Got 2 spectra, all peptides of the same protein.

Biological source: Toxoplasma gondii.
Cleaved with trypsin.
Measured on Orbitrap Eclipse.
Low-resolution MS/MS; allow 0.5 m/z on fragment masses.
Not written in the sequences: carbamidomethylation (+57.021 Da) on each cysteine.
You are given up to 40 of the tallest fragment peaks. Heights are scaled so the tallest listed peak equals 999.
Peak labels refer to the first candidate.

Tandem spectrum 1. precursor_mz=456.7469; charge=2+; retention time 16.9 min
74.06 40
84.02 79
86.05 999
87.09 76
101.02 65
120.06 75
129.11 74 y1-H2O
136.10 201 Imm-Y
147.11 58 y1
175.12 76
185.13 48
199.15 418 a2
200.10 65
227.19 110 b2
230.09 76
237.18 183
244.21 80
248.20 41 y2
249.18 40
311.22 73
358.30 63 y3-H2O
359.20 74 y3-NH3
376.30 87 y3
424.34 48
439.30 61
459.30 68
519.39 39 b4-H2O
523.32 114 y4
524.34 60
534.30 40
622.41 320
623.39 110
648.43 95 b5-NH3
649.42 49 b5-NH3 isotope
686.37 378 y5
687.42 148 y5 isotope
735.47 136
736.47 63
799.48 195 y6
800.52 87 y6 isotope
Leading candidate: ILYM(+15.99)QTK (confidence 0.99)

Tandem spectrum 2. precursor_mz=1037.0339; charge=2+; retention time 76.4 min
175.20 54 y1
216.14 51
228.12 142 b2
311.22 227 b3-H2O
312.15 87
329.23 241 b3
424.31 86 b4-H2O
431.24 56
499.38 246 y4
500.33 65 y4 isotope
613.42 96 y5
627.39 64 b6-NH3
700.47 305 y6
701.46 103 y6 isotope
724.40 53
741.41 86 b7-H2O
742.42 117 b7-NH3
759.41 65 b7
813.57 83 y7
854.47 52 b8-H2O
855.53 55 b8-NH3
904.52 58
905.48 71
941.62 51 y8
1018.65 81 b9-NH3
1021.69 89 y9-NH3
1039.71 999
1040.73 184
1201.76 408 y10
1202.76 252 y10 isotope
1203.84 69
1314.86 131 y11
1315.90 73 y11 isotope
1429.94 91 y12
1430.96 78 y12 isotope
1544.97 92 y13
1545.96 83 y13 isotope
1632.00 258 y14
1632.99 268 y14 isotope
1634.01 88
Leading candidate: LNTISDDLYPQISNPNLR (confidence 0.99)

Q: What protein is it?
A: Uncharacterized protein (TGME49_307020, A0A125YMY2).

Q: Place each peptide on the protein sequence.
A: LNTISDDLYPQISNPNLR (182-199), ILYMQTK (252-258).

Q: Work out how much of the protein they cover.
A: Of the 272 residues in the protein, the peptides cover 25, or 9%.